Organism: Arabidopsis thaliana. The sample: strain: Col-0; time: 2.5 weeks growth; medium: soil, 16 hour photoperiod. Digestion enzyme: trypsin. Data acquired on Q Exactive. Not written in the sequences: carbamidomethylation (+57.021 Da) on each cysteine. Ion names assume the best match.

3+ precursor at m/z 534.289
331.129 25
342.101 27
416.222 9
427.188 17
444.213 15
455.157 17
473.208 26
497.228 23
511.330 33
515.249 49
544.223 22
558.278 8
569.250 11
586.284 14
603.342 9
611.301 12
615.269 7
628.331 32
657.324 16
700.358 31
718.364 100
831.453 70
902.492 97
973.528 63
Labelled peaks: {"603.342": "y5", "718.364": "y6 +S[Formyl]", "831.453": "y7 +L", "416.222": "y7++", "902.492": "y8 +A", "973.528": "y9 +A", "515.249": "b5", "628.331": "b6 +I", "700.358": "y6-H2O", "497.228": "b5-H2O", "611.301": "b6-NH3", "331.129": "internal DSQ", "444.213": "internal LDSQ"}
Peptide candidates:
  ALDSQIAALS[Formyl]EDIVK: 40%
Precursor neutral mass: 1599.845 Da